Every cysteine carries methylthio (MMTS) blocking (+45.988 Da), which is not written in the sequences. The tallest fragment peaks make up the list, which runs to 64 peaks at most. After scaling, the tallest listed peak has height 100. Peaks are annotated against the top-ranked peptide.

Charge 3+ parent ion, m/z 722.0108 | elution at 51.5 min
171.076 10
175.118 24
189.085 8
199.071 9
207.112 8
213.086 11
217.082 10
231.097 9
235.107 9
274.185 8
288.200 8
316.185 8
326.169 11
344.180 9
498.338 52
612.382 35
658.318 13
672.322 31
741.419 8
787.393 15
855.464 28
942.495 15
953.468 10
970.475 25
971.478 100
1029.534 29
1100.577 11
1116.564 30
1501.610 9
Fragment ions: 175.118 y1 | 288.200 y2 | 498.338 y4 | 612.382 y5 | 741.419 y6 | 855.464 y7 | 942.495 y8 | 1029.534 y9 | 1116.564 y10 | 217.082 b2 | 199.071 b2-H2O | 189.085 a2
Putative peptide: ESESGNKNTTSSSNENPILR
P(correct): 99%
Competing matches: nothing close
PTMs: none | Calculated monoisotopic mass: 2163.0040 Da | Share of listed intensity explained: 46% | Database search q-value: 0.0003 | From protein: Exocyst complex component SEC5 (SEC5, P89102) | Organism: Saccharomyces cerevisiae | Order not fixed by the main ion series: E1-S2, E3-T10, P17-I18

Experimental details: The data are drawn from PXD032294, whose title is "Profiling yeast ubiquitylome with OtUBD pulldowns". Sample source (organism): Saccharomyces cerevisiae. Recorded for this sample: material: whole cell lysate, affinity pulldown eluate; medium: YPD; time: mid-exponential phase. Proteolysis: trypsin. Instrument: Q Exactive.